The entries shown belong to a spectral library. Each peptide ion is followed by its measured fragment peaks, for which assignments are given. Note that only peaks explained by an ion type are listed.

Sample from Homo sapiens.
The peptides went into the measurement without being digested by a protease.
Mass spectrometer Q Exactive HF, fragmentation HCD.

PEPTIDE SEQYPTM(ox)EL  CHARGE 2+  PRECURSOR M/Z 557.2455
84.045	18.8 (imm. E-H2O)
86.097	100.0 (imm. L/I)
101.072	38.1 (imm. Q)
102.056	32.3 (imm. E)
132.103	53.2 (y1+)
136.076	22.3 (imm. Y)
189.088	28.5 (a2+)
217.083	35.2 (b2+)
243.135	38.6 (y2-H2O+)
345.142	26.7 (b3+)
475.188	17.6 (internal PTM(ox)E)
508.206	9.8 (b4+)
542.284	5.7 (y5-CH4SO+)
606.283	13.4 (y5+)
Assignment confidence: almost certain, 99%